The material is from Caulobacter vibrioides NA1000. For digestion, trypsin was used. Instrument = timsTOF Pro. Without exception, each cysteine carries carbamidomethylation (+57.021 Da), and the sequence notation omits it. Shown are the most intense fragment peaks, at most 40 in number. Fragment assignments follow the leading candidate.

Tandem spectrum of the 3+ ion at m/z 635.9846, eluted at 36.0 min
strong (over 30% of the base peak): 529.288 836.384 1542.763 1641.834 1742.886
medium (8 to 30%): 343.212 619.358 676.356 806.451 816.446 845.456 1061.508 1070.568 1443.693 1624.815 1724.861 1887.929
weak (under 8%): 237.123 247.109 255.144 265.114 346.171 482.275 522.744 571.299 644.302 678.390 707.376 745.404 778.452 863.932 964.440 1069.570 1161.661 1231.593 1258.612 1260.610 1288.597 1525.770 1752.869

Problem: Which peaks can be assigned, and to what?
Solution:
- a(2), 237.123
- b(2)-H2O, 247.109
- y(2)-NH3, 255.144
- b(2), 265.114
- y(3), 343.212
- b(3)-H2O, 346.171
- internal VRPE, 482.275
- y(8)-NH3^2+, 522.744
- y(4), 529.288
- b(5), 619.358
- y(10)^2+, 644.302
- y(5), 676.356
- y(6), 836.384
- b(7), 845.456
- y(7), 964.440
- y(8), 1061.508
- b(9), 1070.568
- y(11), 1443.693
- y(12), 1542.763
- y(13)-NH3, 1624.815
- y(13), 1641.834
- y(14)-H2O, 1724.861
- y(14), 1742.886

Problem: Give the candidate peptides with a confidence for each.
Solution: YTVVRPEPQCFWAPR [firm, 99%]

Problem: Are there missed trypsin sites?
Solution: No missed cleavages.

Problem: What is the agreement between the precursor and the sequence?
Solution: We calculate m/z 635.9858, so the error is -1.9 ppm.

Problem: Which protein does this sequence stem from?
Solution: Methyltransferase (CCNA_01246, A0A0H3C7H4), residues 37 to 51.